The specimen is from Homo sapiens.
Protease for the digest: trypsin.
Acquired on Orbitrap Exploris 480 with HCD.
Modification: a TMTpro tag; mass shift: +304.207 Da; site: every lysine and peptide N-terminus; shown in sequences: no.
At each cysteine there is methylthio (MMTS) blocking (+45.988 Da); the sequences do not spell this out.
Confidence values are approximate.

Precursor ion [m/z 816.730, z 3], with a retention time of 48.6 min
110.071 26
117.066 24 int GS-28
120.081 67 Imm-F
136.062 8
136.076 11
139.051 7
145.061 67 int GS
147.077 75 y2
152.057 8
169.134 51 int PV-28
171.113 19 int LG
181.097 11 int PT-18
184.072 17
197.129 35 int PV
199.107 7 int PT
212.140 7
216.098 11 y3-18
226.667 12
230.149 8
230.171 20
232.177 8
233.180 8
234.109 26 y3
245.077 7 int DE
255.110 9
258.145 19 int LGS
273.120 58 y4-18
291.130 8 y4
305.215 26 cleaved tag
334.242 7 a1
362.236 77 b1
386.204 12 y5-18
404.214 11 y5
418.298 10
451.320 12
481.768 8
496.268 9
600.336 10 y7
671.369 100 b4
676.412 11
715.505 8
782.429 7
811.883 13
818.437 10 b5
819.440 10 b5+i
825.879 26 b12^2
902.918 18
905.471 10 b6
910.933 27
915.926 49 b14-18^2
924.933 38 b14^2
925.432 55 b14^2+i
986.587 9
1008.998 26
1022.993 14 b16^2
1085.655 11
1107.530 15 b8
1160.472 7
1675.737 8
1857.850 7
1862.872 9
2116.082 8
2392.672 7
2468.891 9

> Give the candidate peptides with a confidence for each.
GPPDFSSDEEREPTPVLGSGA
ID confidence: firm, 99%
Competing matches: nothing close

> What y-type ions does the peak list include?
y2, y3, y4, y5 and y7.

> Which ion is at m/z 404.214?
The ion y5 gives the peak at m/z 404.214; it corresponds to the last 5 residues (LGSGA), charge 1+.